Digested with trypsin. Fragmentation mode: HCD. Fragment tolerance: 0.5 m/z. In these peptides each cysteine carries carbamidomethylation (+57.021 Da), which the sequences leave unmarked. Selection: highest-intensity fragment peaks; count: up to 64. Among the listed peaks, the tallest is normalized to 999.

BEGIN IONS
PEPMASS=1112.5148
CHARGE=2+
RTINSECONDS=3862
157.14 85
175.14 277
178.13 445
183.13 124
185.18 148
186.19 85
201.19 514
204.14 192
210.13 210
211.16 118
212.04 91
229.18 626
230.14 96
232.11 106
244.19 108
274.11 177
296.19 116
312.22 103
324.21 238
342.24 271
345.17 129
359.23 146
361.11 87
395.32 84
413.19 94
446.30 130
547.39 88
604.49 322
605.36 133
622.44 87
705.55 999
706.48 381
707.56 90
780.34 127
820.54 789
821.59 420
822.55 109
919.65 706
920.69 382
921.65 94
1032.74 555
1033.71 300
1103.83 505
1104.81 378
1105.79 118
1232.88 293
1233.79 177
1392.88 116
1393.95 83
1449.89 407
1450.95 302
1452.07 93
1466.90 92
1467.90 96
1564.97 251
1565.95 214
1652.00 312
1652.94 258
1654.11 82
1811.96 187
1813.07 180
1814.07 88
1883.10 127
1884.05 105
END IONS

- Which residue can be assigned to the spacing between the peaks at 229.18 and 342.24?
  Measured gap 113.06 versus residue mass 113.08: a match to leucine or isoleucine (L/I).

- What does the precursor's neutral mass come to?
  Subtract 1.00728 from the m/z and multiply the result by 2: 2223.015 Da.

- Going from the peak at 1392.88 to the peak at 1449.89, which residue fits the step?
  The gap amounts to 57.01; the matching residue is glycine (G) at residue mass 57.02.

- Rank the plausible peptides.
  EVIACSDGCEAIVDTGTSAIR
Chance of being right: 99%

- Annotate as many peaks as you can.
  y1-H2O (157.14) | y1 (175.14) | a2 (201.19) | b2 (229.18) | b3-H2O (324.21) | b3 (342.24) | y3 (359.23) | b4-H2O (395.32) | b4 (413.19) | y4 (446.30) | y5 (547.39) | y6 (604.49) | y6+i (605.36) | y7 (705.55) | y7+i (706.48) | y8 (820.54) | y8+i (821.59) | y9 (919.65) | y9+i (920.69) | y10 (1032.74) | y10+i (1033.71) | y12 (1232.88) | y12+i (1233.79) | y13 (1392.88) | y13+i (1393.95) | y14 (1449.89) | y14+i (1450.95) | y15 (1564.97) | y15+i (1565.95) | y16 (1652.00) | y16+i (1652.94) | y17 (1811.96) | y17+i (1813.07) | y18 (1883.10) | y18+i (1884.05)